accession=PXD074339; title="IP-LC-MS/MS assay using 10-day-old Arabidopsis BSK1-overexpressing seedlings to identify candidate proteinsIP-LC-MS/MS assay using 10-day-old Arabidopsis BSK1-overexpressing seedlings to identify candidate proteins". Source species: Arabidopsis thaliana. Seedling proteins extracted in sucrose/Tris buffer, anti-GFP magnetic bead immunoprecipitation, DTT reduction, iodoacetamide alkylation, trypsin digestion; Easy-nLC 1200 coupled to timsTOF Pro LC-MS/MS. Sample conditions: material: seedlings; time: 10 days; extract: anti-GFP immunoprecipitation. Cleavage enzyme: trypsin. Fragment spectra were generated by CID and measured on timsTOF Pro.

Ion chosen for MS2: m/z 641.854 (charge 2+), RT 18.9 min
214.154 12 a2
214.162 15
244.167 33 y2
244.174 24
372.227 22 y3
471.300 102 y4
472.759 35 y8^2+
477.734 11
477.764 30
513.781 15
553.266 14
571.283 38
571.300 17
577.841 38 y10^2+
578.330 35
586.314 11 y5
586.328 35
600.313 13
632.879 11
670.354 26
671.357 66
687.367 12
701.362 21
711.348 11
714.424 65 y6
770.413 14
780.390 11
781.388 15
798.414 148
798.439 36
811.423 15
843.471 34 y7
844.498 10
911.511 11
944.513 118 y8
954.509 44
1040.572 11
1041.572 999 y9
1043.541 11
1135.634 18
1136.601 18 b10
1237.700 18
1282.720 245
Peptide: (+57.02)-ALPTEKDVQPK
Probability: 70%
Other possibilities: something unlisted - 30%
Neutral mass: 1281.693 Da